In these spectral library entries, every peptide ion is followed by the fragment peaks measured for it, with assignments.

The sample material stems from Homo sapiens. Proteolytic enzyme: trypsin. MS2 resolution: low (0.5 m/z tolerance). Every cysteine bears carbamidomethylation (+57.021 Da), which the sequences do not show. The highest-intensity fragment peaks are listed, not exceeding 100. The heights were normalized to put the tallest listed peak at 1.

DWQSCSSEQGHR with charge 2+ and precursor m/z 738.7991
(129.11 0.94)
(130.08 0.39)
(147.02 0.20)
(172.99 0.15)
(175.04 0.47) "y1"
(187.01 0.18)
(245.13 0.17)
(258.12 0.18)
(274.14 0.51) "a2"
(284.07 0.29) "b2-18"
(302.08 0.42) "b2"
(312.16 0.15) "y2"
(319.06 0.14)
(323.14 0.14)
(378.23 0.22)
(393.19 0.22)
(430.16 0.21) "b3"
(470.12 0.16)
(497.13 0.20) "y4"
(517.21 0.20) "b4"
(528.21 0.15)
(556.25 0.14)
(570.71 0.17)
(579.63 0.67)
(580.39 0.14)
(585.36 0.20)
(588.18 0.21) "y10(2+)"
(598.18 0.21)
(605.86 0.20)
(609.18 0.17)
(624.10 0.18)
(637.31 0.14)
(642.14 0.16)
(656.97 0.17)
(664.34 0.18)
(665.39 0.43)
(665.98 0.19)
(668.86 0.14)
(672.23 0.18)
(672.71 0.24)
(674.19 0.18)
(674.70 0.14)
(675.58 0.21)
(681.23 0.28) "y11(2+)"
(681.84 0.27)
(686.45 0.17)
(690.11 0.18)
(693.24 0.24)
(695.08 0.23)
(703.15 0.14)
(705.99 0.19)
(706.74 0.47)
(710.61 0.16)
(713.26 0.16) "y6"
(718.45 0.23)
(720.41 0.21)
(720.88 0.15)
(721.52 0.57)
(726.51 0.14)
(729.25 0.19)
(729.76 0.46) "precursor-18(2+)"
(730.32 0.73)
(730.83 0.36)
(731.30 0.15)
(732.42 0.29)
(733.18 0.27)
(734.21 0.15)
(796.29 0.19)
(796.83 0.17)
(797.29 0.17)
(799.35 0.14)
(800.32 0.30) "y7"
(801.43 0.17) "y7 iso1"
(847.45 0.14)
(847.80 0.14)
(896.37 0.21)
(896.86 0.40)
(897.34 0.52)
(897.85 0.27)
(898.32 0.19)
(910.94 0.26)
(911.41 0.14)
(920.45 0.34)
(939.32 0.23)
(939.95 0.21)
(940.45 0.16)
(942.42 0.17)
(943.38 0.14)
(960.39 0.51) "y8"
(961.48 0.53)
(989.48 0.19)
(1003.42 0.20)
(1004.14 0.55)
(1030.45 0.14)
(1047.38 1.00) "y9"
(1048.36 0.69) "y9 iso1"
(1083.41 0.16)
(1084.52 0.14)
(1175.48 0.31) "y10"
(1176.38 0.26) "y10 iso1"
How sure: 0.99

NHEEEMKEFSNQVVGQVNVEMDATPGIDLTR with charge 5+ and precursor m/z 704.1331
(147.07 0.08)
(155.05 0.11)
(157.08 0.09)
(169.09 0.07)
(173.07 0.15)
(185.15 0.08)
(186.10 0.13)
(187.13 0.10)
(201.10 0.16)
(214.12 0.11)
(215.14 0.10)
(252.08 0.09) "b2"
(285.17 0.07)
(343.18 0.06)
(383.20 0.07)
(386.24 0.62)
(386.74 0.21)
(387.23 0.07)
(389.25 0.12) "y3"
(399.22 0.07)
(453.41 0.08)
(459.30 0.09)
(496.34 0.08)
(504.31 0.18) "y4"
(510.30 0.09) "b4"
(587.72 0.06)
(588.26 0.06)
(617.39 0.16) "y5"
(618.41 0.07) "y5 iso1"
(622.21 0.08) "b5-17"
(639.30 0.09) "b5"
(660.31 0.07)
(674.45 0.31) "y6"
(675.39 0.11) "y6 iso1"
(682.54 0.07)
(688.30 0.13) "b11(2+)"
(695.46 0.06)
(696.75 0.12)
(697.34 0.08)
(697.93 0.11)
(698.78 0.12)
(727.08 0.08)
(728.32 0.07)
(733.54 0.07)
(733.99 0.09)
(734.42 0.08)
(735.30 0.07)
(743.48 0.16)
(744.19 0.13)
(752.33 0.29) "b6-18 or b12(2+)"
(752.76 0.11)
(753.10 0.14)
(753.58 0.07)
(770.28 0.16) "b6"
(771.45 1.00) "y7"
(772.46 0.39) "y7 iso1"
(773.48 0.12)
(775.31 0.09)
(786.85 0.08)
(787.40 0.08)
(788.20 0.07)
(790.43 0.07)
(793.28 0.11)
(793.80 0.08)
(794.38 0.07)
(801.79 0.20) "b13(2+)"
(802.31 0.14)
(802.83 0.12)
(804.34 0.14)
(804.71 0.10)
(805.45 0.09)
(807.02 0.11)
(811.50 0.08)
(813.65 0.09)
(816.65 0.08)
(828.29 0.07)
(830.16 0.10)
(843.40 0.07)
(851.30 0.15)
(851.81 0.13)
(862.85 0.10)
(868.44 0.07)
(868.92 0.07)
(872.47 0.17) "y8"
(873.40 0.11) "y8 iso1"
(887.41 0.07)
(894.06 0.07)
(927.52 0.08)
(943.43 0.09)
(943.86 0.15) "b16(2+)"
(944.43 0.20)
(951.41 0.07)
(978.60 0.06)
(993.38 0.12) "b17(2+)"
(1050.37 0.08)
(1050.89 0.10)
(1051.59 0.08)
(1058.56 0.08) "y10"
(1189.59 0.08) "y11"
(1318.58 0.08) "y12"
How sure: 0.99

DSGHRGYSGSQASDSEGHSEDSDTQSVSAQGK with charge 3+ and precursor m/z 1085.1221
(204.04 0.30) "y2"
(345.16 0.10)
(403.29 0.08) "y4"
(466.00 0.10)
(477.14 0.09)
(490.32 0.35) "y5"
(501.20 0.11)
(520.54 0.09)
(528.45 0.08)
(578.26 0.10)
(598.93 0.10)
(629.53 0.18)
(643.70 0.10)
(649.41 0.08)
(703.86 0.11)
(705.51 0.25)
(711.25 0.16)
(713.36 0.12)
(736.67 0.11)
(747.21 0.09)
(773.47 0.10) "b7"
(780.57 0.21)
(791.65 0.10)
(806.68 0.08)
(811.42 0.13) "b16(2+)"
(817.32 0.08) "y16(2+) or b24(3+)"
(822.77 0.14)
(887.46 0.11) "y9-18"
(900.05 0.21)
(905.34 0.14) "y9"
(908.24 0.17)
(908.75 0.15) "b18(2+)"
(912.28 0.18)
(925.30 0.08)
(931.22 0.14)
(939.48 0.09)
(942.92 0.09)
(943.87 0.09)
(949.85 0.15)
(951.95 0.16) "b19(2+)"
(953.34 0.11)
(953.84 0.08)
(970.83 0.26)
(975.54 0.09)
(983.76 0.09)
(1002.91 0.12)
(1008.50 0.10)
(1012.80 0.15)
(1016.89 0.09)
(1020.38 0.10) "y10"
(1026.89 0.10)
(1028.29 0.14)
(1028.97 0.21)
(1034.63 0.21)
(1040.66 0.17)
(1045.54 0.31)
(1046.92 0.21)
(1047.35 0.43)
(1053.70 0.14)
(1058.74 0.15)
(1061.56 0.10) "y21(2+)"
(1072.60 0.11)
(1073.97 0.20) "b21(2+)"
(1074.33 0.21)
(1074.92 0.14)
(1075.48 0.12)
(1076.46 0.25)
(1079.29 1.00) "precursor-18(3+)"
(1079.77 0.32)
(1080.13 0.58)
(1081.73 0.17)
(1107.65 0.19) "y11"
(1123.38 0.12)
(1153.41 0.10)
(1154.42 0.09)
(1157.50 0.10)
(1174.94 0.20) "b23(2+)"
(1175.37 0.14)
(1176.15 0.09)
(1182.42 0.09)
(1204.35 0.11)
(1220.41 0.24)
(1237.04 0.08)
(1273.48 0.10) "b13-17"
(1283.54 0.10)
(1289.51 0.19) "b25(2+)"
(1289.84 0.09)
(1290.50 0.24) "b13"
(1324.56 0.12)
(1360.66 0.08)
(1374.08 0.24)
(1383.57 0.13)
(1426.20 0.09) "b28(2+)"
(1438.62 0.25) "y14"
(1453.03 0.11)
(1462.49 0.14)
(1468.50 0.10)
(1526.10 0.24) "y30(2+) or b30(2+)"
(1555.08 0.11)
(1633.99 0.09)
How sure: 0.99